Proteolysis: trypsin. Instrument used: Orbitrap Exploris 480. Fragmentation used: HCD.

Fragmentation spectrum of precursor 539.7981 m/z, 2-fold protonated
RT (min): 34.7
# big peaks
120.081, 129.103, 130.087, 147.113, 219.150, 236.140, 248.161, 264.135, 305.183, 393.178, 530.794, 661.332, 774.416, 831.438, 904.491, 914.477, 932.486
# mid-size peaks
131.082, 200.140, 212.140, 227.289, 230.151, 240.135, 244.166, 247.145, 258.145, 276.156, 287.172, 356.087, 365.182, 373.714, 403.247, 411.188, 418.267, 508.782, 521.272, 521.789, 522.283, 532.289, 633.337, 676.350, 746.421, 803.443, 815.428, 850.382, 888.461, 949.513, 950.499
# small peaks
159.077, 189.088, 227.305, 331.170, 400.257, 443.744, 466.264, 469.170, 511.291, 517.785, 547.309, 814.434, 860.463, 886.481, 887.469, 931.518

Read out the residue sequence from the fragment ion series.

A precursor at m/z 539.7981 with charge 2+ means a neutral mass of 1077.582 Da.

Stepping through the y ions from the C-terminus, beginning from water plus a proton (19.018):
y1 147.113: +128.095 = K
y2 248.161: +101.048 = T
y3 305.183: +57.022 = G
y4 418.267: +113.084 = L/I
y5 547.309: +129.042 = E
y6 676.350: +129.041 = E
y8 931.518: +255.168 = a gap (could be R + V, in either order)
Step from the last y ion to MH+: 147.07 = F

The b series is read from the N-terminus and starts from a proton (1.007):
b2 247.145: +246.138 = a gap (could be F + V, in either order)
b3 403.247: +156.102 = R
b4 532.289: +129.042 = E
b5 661.332: +129.043 = E
b6 774.416: +113.084 = L/I
b7 831.438: +57.022 = G
b8 932.486: +101.048 = T
From the end of the b ladder to the whole peptide (MH+, less water): 128.09 = K

Across the two ladders, b 247.145 to the complement of y 931.518: 99.07 = V

The spectrum matches FVREELGTK, whose calculated mass is 1077.582 Da. The mass differences alone cannot distinguish L from I.

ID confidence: 0.99
Peak assignments: 147.113 y1 | 248.161 y2 | 305.183 y3 | 418.267 y4 | 547.309 y5 | 676.350 y6 | 931.518 y8 | 466.264 y8^2 | 247.145 b2 | 403.247 b3 | 532.289 b4 | 661.332 b5 | 331.170 b5^2 | 774.416 b6 | 831.438 b7 | 932.486 b8 | 129.103 y1-18 | 130.087 y1-17 | 230.151 y2-18 | 287.172 y3-18 | 400.257 y4-18 | 815.428 y7-17 | 914.477 b8-18 | 219.150 a2 | 633.337 a5 | 746.421 a6 | 803.443 a7 | 904.491 a8 | 530.794 prec-18^2 | 131.082 int. GT-28 | 159.077 int. GT | 120.081 imm. F